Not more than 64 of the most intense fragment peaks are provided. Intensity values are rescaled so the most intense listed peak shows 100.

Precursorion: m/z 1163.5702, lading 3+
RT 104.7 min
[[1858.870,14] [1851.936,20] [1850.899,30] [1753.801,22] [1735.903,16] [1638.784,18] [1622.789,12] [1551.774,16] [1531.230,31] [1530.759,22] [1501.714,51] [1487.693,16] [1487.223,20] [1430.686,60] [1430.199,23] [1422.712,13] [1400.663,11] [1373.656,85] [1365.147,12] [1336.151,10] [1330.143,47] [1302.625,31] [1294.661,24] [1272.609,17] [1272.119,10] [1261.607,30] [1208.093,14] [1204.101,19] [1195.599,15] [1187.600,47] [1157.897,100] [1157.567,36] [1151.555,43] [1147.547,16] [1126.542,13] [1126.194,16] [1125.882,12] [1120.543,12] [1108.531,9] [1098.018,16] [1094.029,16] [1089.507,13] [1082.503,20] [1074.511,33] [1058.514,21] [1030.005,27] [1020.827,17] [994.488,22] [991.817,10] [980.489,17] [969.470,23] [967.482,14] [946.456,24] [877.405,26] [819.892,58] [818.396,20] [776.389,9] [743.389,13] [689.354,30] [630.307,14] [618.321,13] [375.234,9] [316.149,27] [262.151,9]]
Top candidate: LSN(+0.98)LSNLSHDLVQEAIDHAQDLQQEANELSR
Est. probability: 80%
Not ruled out: LSNLSN(+0.98)LSHDLVQEAIDHAQDLQQEANELSR (confidence 20%)
From protein: Laminin subunit alpha-4 (LAMA4, Q16363) | Taxon: Homo sapiens | Observed mass: 3487.689 Da
Labelled peaks for the first candidate: 262.151 y2; 316.149 b3; 375.234 y3; 618.321 y5; 630.307 b6; 689.354 y6; 743.389 b7; 776.389 b14++; 818.396 y7; 819.892 y14++; 877.405 y15++; 946.456 y8; 967.482 b9; 969.470 y17++; 994.488 b18++; 1030.005 b19++; 1058.514 y28+++; 1074.511 y9; 1082.503 b10; 1089.507 y19-NH3++; 1094.029 b20++; 1098.018 y19++; 1147.547 y20++; 1151.555 b21++; 1157.567 precursor-H2O+++; 1157.897 precursor-NH3+++; 1187.600 y10; 1195.599 b11; 1204.101 y21++; 1208.093 b22++; 1261.607 y22++; 1272.119 b23++; 1294.661 b12; 1302.625 y11; 1330.143 y23++; 1336.151 b24++; 1365.147 y24-NH3++; 1373.656 y24++; 1400.663 b25++; 1422.712 b13; 1430.199 y25++; 1430.686 y12; 1487.223 y26++; 1501.714 y13; 1530.759 y27++; 1551.774 b14; 1622.789 b15; 1638.784 y14; 1735.903 b16; 1753.801 y15; 1850.899 b17

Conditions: Taxonomy: Homo sapiens. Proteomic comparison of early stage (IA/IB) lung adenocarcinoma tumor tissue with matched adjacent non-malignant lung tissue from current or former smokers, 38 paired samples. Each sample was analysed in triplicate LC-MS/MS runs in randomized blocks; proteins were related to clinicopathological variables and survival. Experimental condition: material: lung tissue; clinical group: adjacent non-malignant lung tissue; method: nanoLC-MS/MS, Q Exactive Plus, data-dependent, label-free. The proteins underwent trypsin digestion. The spectra were recorded with HCD fragmentation.